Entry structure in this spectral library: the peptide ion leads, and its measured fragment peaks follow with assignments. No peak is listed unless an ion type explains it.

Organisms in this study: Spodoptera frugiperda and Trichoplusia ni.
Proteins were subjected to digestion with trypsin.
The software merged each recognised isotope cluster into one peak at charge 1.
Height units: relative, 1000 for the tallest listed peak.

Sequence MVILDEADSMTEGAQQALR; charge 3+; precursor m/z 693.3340
mz:974.5048; int:280; annotation:y9 isotope
mz:973.5027; int:279; annotation:y9
mz:872.4585; int:618; annotation:y8
mz:743.4153; int:1000; annotation:y7
mz:686.3918; int:178; annotation:y6
mz:615.3571; int:126; annotation:y5
mz:359.2394; int:101; annotation:y3
mz:344.2023; int:169; annotation:b3
mz:288.2026; int:102; annotation:y2
mz:231.1165; int:336; annotation:b2
mz:203.1215; int:391; annotation:a2
mz:175.1193; int:437; annotation:y1
Match confidence: almost certain, 99%

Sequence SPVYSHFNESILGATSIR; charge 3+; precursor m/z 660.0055
mz:1307.6820; int:28; annotation:y12
mz:1261.5813; int:83; annotation:b11
mz:1243.5710; int:38; annotation:b11-H2O
mz:1148.5092; int:321; annotation:b10
mz:1130.4932; int:568; annotation:b10-H2O
mz:1061.4666; int:173; annotation:b9
mz:917.5455; int:36; annotation:y9
mz:830.5167; int:78; annotation:y8
mz:717.4283; int:563; annotation:y7
mz:604.3434; int:1000; annotation:y6
mz:574.7527; int:35; annotation:b10++
mz:547.3203; int:135; annotation:y5
mz:522.2319; int:40; annotation:b9-H2O++
mz:476.2891; int:62; annotation:y4
mz:466.7189; int:37; annotation:b8++
mz:375.2365; int:25; annotation:y3
mz:359.2185; int:33; annotation:y7++
mz:288.2044; int:26; annotation:y2
mz:284.1593; int:30; annotation:b3
mz:185.0923; int:81; annotation:b2
mz:175.1190; int:37; annotation:y1
mz:157.0972; int:75; annotation:a2
mz:136.0760; int:35; annotation:Y immonium
mz:120.0812; int:29; annotation:F immonium
Match confidence: almost certain, 99%